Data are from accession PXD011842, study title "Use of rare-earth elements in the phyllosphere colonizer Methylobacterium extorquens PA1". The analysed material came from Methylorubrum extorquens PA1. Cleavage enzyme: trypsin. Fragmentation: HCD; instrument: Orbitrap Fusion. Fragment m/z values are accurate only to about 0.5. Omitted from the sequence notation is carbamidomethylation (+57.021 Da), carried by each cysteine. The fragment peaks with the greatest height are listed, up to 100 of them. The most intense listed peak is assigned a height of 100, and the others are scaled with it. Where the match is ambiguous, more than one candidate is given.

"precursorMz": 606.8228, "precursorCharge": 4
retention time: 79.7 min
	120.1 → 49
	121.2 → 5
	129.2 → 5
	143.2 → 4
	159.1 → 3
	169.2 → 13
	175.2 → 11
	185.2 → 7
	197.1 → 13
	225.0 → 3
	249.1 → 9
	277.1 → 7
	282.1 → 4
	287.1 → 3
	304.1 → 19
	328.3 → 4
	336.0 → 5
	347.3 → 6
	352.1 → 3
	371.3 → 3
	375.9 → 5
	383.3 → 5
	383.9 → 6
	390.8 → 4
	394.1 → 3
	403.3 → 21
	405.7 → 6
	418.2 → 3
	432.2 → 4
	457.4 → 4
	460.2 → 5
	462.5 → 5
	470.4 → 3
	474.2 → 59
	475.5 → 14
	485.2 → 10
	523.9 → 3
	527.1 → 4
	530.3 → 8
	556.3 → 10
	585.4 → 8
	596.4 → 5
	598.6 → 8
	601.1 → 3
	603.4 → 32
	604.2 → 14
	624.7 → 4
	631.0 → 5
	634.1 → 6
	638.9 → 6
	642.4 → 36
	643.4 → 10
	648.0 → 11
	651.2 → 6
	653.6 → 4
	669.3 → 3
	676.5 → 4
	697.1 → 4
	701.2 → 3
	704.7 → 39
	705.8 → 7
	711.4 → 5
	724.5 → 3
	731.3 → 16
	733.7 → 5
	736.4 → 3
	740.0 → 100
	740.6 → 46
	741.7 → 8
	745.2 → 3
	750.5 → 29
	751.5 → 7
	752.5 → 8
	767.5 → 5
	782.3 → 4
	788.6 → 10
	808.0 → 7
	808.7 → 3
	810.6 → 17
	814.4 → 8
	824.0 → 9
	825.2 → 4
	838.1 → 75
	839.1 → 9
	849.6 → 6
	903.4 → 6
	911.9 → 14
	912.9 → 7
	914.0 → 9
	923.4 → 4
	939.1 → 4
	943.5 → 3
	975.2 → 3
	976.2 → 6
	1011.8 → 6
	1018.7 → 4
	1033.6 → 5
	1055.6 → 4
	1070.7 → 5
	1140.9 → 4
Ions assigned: 120.1 is imm. F | 175.2 is y1 | 304.1 is y2 | 371.3 is a3 | 403.3 is y3 | 470.4 is b4 | 474.2 is y4 | 585.4 is y5-H2O | 603.4 is y5 | 604.2 is y5 isotope | 642.4 is b6 | 643.4 is b6 isotope | 648.0 is b12 2+ | 704.7 is b13 2+ | 731.3 is b14-H2O 2+ or b14-NH3 2+ | 740.0 is b14 2+ | 750.5 is y6 | 788.6 is b15 2+ | 808.0 is y14 2+ | 810.6 is b8 | 838.1 is b16 2+ | 849.6 is y7 | 911.9 is b17 2+ | 923.4 is b9 | 1070.7 is b10
Best hit: LREAGDPAIFSHLAPVFEAVER
Reliability: 99%
Chemical formula: C110H170N30O32 | Bond coverage: 15 of 21 | Protein match: Uroporphyrinogen decarboxylase (hemE, A0AAX3WLZ1) | Location: 117-138 | Species: Methylorubrum extorquens